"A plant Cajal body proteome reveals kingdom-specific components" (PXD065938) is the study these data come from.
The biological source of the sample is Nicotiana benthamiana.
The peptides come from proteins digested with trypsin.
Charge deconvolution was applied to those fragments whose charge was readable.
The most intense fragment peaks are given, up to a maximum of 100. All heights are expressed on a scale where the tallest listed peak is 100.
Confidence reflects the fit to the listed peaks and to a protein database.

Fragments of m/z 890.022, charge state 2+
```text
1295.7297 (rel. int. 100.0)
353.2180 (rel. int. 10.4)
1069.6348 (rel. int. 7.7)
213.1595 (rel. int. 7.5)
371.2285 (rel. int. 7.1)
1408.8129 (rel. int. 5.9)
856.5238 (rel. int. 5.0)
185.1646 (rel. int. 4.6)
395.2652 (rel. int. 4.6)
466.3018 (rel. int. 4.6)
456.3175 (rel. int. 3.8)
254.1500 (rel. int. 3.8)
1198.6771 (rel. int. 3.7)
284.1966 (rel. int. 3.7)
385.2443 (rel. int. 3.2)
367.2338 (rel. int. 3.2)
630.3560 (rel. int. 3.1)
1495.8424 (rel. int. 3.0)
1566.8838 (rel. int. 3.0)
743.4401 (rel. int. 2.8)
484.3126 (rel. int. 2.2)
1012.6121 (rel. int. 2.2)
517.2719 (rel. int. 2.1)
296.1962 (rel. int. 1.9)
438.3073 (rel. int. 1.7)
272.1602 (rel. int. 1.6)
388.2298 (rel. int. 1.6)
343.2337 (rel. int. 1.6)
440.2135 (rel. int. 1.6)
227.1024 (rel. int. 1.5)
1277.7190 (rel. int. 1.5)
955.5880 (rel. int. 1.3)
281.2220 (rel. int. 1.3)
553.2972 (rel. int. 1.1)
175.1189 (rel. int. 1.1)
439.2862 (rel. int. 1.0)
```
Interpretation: LVASLPEGGVLLLENVR
Conf.: 99%
PTMs: none; Elemental formula: C80H139N21O24; Bond coverage: 14 of 16; Observed mass: 1778.029 Da; Order taken from the database: L1-V2, N15-V16
Fragment assignments: 175.12 -> y1, 388.23 -> y3, 517.27 -> y4, 630.36 -> y5, 743.44 -> y6, 856.52 -> y7, 955.59 -> y8, 1012.61 -> y9, 1069.63 -> y10, 1198.68 -> y11, 1295.73 -> y12, 1408.81 -> y13, 1495.84 -> y14, 1566.88 -> y15, 213.16 -> b2, 284.20 -> b3, 371.23 -> b4, 484.31 -> b5, 1277.72 -> y12-H2O, 353.22 -> b4-H2O, 466.30 -> b5-H2O, 185.16 -> a2, 343.23 -> a4, 456.32 -> a5, 227.10 -> int. PE, 254.15 -> int. ASL-H2O, 272.16 -> int. ASL, 440.21 -> int. PEGGV, 553.30 -> int. PEGGVL